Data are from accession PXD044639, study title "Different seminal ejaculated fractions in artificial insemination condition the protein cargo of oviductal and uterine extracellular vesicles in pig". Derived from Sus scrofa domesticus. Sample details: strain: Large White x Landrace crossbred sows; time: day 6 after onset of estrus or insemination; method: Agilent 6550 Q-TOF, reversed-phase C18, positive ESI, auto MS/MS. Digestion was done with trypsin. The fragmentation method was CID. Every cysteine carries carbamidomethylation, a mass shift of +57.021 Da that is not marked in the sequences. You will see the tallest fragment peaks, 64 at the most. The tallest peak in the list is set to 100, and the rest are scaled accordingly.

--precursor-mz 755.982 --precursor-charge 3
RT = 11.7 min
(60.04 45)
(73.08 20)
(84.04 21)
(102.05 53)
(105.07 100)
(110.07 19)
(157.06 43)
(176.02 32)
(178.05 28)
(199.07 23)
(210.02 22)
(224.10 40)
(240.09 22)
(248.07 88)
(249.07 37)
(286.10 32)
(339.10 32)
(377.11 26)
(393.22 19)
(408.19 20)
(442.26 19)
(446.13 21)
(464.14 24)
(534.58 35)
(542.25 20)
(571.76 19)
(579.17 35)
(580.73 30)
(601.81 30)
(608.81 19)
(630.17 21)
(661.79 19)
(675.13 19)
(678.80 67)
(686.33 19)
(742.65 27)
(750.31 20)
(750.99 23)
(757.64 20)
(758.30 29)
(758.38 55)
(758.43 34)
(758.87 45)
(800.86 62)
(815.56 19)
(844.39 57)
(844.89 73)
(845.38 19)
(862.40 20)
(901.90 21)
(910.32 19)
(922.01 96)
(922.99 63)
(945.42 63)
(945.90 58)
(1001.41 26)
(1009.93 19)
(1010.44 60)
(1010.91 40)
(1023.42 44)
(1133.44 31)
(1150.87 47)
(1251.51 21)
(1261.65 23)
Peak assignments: [(408.19, "y3"), (1023.42, "y9"), (580.73, "y10++"), (678.80, "y12++"), (800.86, "y14++"), (844.39, "y15++"), (901.90, "y16++"), (945.42, "y17++"), (1009.93, "y18++"), (248.07, "b2"), (377.11, "b3"), (464.14, "b4"), (579.17, "b5"), (910.32, "b8"), (1001.41, "y18-NH3++"), (446.13, "b4-H2O"), (60.04, "a1"), (750.31, "parent-NH3+++"), (102.05, "imm E"), (844.89, "y15++ isotope")]
What it could be:
1. SCESDSPFPVHPGTAECCTK - very likely
PTMs: only the fixed ones
Formula: C92H140N26O35S3
Explained intensity: 36%
Bonds covered: 9 of 19
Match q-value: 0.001
Source protein: Vitamin D-binding protein (GC, A0A8D0T3D6)
Residues: 107-126
Organism: Sus scrofa
Neutral mass: 2264.924 Da
Order not fixed by the main ion series: S1-C2, P7-F8, P9-V10, P12-C17, C18-K20